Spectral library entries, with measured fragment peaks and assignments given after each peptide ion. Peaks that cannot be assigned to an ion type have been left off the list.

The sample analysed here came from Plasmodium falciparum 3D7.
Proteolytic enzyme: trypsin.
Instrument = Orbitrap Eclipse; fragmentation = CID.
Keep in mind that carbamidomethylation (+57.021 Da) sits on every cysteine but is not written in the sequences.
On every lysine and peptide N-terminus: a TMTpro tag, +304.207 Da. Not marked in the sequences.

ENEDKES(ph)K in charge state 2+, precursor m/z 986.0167
(434.258,14) <b1+>
(451.321,13) <y1+>
(520.342,13) <y2-H3PO4+>
(541.347,16) <y4-H3PO4++>
(548.300,4) <b2+>
(618.320,6) <y2+>
(677.350,18) <b3+>
(720.404,14) <y7-H3PO4++>
(774.360,4) <b4-H2O+>
(792.371,100) <b4+>
(1081.688,70) <y4-H3PO4+>
(1179.666,27) <y4+>
(1196.714,13) <y5-H3PO4+>
(1224.674,16) <b5+>
(1294.691,6) <y5+>
(1325.750,6) <y6-H3PO4+>
(1353.715,27) <b6+>
(1422.740,23) <b7-H3PO4+>
(1439.789,16) <y7-H3PO4+>
(1537.785,4) <y7+>
Confidence: confident

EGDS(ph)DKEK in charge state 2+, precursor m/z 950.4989
(305.215,6) <cleaved tag>
(434.258,17) <b1+>
(451.321,20) <y1+>
(562.353,4) <y2-H2O+>
(580.364,8) <y2+>
(598.862,13) <y5-H3PO4++>
(606.307,50) <b3+>
(675.329,11) <b4-H3PO4+>
(676.355,5) <b7-H3PO4++>
(684.886,15) <y7-H3PO4++>
(790.357,46) <b5-H3PO4+>
(888.335,21) <b5+>
(994.657,10) <y3-H2O+>
(1012.667,100) <y3+>
(1127.695,26) <y4+>
(1196.717,43) <y5-H3PO4+>
(1222.665,5) <b6-H3PO4+>
(1294.695,29) <y5+>
(1351.707,18) <b7-H3PO4+>
(1368.761,23) <y7-H3PO4+>
(1449.684,10) <b7+>
(1466.740,9) <y7+>
Confidence: confident

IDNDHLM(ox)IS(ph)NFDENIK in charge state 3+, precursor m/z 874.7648
(450.231,17) <b5++>
(451.321,100) <y1+>
(506.773,18) <b6++>
(533.326,27) <b2+>
(564.405,28) <y2+>
(580.291,51) <b7++>
(636.834,25) <b8++>
(637.335,29) <b8++ isotope>
(671.344,22) <b9-H3PO4++>
(671.845,28) <b9-H3PO4++ isotope>
(678.447,36) <y3+>
(728.365,13) <b10-H3PO4++>
(728.866,20) <b10-H3PO4++ isotope>
(762.397,40) <b4+>
(789.480,13) <y4-H2O+>
(801.900,19) <b11-H3PO4++>
(802.401,25) <b11-H3PO4++ isotope>
(807.490,44) <y4+>
(850.889,16) <b11++>
(853.434,14) <precursor-CH4SO+++>
(859.411,18) <b12-H3PO4++>
(899.456,28) <b5+>
(922.517,43) <y5+>
(923.934,14) <b13-H3PO4++>
(924.436,22) <b13-H3PO4++ isotope>
(1012.539,19) <b6+>
(1037.495,17) <b15-H3PO4++>
(1069.585,14) <y6+>
(1086.483,12) <b15++>
(1252.648,17) <y8-H3PO4+>
(1253.651,20) <y8-H3PO4+ isotope>
(1365.734,11) <y9-H3PO4+>
(1366.737,12) <y9-H3PO4+ isotope>
Confidence: confident

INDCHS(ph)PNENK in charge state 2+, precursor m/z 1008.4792
(305.214,5) <cleaved tag>
(418.298,13) <b1+>
(451.320,12) <y1+>
(532.342,8) <b2+>
(565.363,15) <y2+>
(647.368,82) <b3+>
(676.395,8) <y3-H2O+>
(694.405,9) <y3+>
(779.405,5) <a4+>
(807.398,18) <b4+>
(887.491,18) <y5-H2O+>
(888.480,10) <y5-NH3+>
(905.500,100) <y5+>
(926.448,4) <b5-H2O+>
(944.462,31) <b5+>
(974.523,14) <y6-H3PO4+>
(1013.479,28) <b6-H3PO4+>
(1072.500,5) <y6+>
(1111.581,13) <y7-H3PO4+>
(1224.576,6) <b8-H3PO4+>
(1271.612,34) <y8-H3PO4+>
(1352.564,14) <y8-NH3+>
(1353.608,15) <b9-H3PO4+>
(1369.595,15) <y8+>
(1386.637,6) <y9-H3PO4+>
(1451.597,9) <b9+>
(1467.656,9) <b10-H3PO4+>
(1500.681,13) <y10-H3PO4+>
(1565.638,6) <b10+>
(1598.654,6) <y10+>
Confidence: confident